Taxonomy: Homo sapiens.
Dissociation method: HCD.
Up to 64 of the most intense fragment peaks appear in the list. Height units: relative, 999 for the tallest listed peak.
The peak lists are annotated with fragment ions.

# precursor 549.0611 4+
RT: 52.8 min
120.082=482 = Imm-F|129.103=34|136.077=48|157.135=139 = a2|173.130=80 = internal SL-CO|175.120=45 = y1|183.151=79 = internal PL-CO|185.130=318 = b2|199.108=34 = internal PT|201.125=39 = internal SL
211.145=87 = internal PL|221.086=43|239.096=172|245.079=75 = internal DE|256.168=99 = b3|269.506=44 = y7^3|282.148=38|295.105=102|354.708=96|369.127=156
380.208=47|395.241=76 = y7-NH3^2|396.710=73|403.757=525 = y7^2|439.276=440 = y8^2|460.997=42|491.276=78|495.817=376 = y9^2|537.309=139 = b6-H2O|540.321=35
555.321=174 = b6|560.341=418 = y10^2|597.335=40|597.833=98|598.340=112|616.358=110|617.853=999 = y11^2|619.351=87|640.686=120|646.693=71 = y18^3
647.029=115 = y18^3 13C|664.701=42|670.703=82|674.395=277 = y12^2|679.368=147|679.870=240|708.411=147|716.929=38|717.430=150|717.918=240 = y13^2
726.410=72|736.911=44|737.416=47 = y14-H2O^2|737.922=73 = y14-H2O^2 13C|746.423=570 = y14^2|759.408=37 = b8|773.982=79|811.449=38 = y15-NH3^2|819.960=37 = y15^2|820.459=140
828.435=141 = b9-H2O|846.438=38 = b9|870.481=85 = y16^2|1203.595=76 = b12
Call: LAAPTTFGSLDELAPPRPLAR (prob. 99%)
Modified residues: none; Elemental formula: C99H161N27O29; Matched intensity: 71%; Backbone bonds with an ion: 13 of 20; Protein's organism: Homo sapiens; Residues whose order the peaks leave open: L1-A2, P4-T5, P15-A20